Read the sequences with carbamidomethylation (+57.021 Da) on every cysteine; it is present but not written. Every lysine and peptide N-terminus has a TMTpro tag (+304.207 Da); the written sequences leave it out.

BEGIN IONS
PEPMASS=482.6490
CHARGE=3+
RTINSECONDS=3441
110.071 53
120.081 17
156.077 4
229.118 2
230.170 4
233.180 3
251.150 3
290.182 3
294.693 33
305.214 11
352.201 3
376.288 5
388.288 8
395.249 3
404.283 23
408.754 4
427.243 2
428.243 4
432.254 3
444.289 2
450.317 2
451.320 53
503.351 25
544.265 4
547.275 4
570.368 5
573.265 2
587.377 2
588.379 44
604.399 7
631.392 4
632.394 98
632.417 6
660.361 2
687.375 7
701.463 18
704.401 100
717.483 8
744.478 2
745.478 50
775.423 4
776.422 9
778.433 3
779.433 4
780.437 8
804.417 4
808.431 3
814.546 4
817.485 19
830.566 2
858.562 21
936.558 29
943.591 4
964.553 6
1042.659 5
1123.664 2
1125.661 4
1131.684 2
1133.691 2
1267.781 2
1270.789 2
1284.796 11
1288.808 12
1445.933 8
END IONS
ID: VVELLHK, tentative; or VVEILHK, speculative
Peaks accounted for, assuming the first: b3 at 632.394, Imm-H at 110.071, y1 at 451.320, b4 at 745.478, y2 at 588.379, y2²⁺ at 294.693, b2 at 503.351, b1 at 404.283, b5 at 858.562, y3 at 701.463, cleaved tag at 305.214, prec at 1445.933, a4 at 717.483, a3 at 604.399, a1 at 376.288, y6 at 1042.659, y2-H2O at 570.368, y4 at 814.546, y5 at 943.591, internal LH at 251.150, internal VE at 229.118, a5 at 830.566

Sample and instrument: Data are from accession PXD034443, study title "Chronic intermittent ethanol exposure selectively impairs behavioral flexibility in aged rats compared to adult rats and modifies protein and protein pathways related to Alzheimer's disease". The sample is from Rattus norvegicus. Sample conditions: material: hippocampus; time: aged (70 weeks old at start); tmt mix: ethanol gavage and water gavage rats; fraction: 14. Proteins were cut into peptides with trypsin. Spectra were acquired on Q Exactive HF.